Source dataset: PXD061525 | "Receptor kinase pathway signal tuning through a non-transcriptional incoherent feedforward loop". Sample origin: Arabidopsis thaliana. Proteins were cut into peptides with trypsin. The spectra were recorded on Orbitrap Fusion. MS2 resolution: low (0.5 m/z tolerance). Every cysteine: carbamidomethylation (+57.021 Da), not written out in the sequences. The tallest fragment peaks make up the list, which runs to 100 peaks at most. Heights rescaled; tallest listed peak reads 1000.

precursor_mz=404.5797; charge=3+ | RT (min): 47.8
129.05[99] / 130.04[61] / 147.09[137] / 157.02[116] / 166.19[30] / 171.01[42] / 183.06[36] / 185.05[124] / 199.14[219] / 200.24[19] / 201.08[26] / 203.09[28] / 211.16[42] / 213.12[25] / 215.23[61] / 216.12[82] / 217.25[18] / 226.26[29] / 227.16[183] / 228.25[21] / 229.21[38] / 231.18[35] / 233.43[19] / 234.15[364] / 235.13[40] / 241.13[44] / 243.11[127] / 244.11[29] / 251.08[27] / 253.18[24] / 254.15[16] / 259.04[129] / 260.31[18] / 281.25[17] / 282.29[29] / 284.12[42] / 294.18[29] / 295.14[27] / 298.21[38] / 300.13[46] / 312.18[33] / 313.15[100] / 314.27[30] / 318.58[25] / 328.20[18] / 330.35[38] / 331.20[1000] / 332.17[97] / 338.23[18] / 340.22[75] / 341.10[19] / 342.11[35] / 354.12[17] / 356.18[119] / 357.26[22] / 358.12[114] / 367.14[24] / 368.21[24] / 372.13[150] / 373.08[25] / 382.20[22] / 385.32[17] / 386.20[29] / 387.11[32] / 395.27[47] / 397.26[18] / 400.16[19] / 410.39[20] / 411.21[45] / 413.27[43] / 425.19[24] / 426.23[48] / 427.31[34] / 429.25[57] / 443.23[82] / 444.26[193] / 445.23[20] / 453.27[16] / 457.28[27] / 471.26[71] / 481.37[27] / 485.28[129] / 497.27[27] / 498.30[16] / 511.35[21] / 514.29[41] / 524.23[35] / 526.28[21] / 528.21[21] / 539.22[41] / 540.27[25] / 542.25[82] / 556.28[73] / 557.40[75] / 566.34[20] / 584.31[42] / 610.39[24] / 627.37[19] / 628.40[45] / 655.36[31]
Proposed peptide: ILEEVAIIPSK
Chance of being right: 99%
Elemental formula: C56H98N12O17; Calculated monoisotopic mass: 1210.7173 Da; Backbone bonds with an ion: 9 of 10; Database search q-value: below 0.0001
Annotated peaks:
mz,ion
147.09,y1
234.15,y2
331.20,y3
444.26,y4
557.40,y5
628.40,y6
227.16,b2
356.18,b3
485.28,b4
584.31,b5
655.36,b6
129.05,y1-H2O
216.12,y2-H2O
313.15,y3-H2O
199.14,a2
357.26,b3 13C
445.23,y4 13C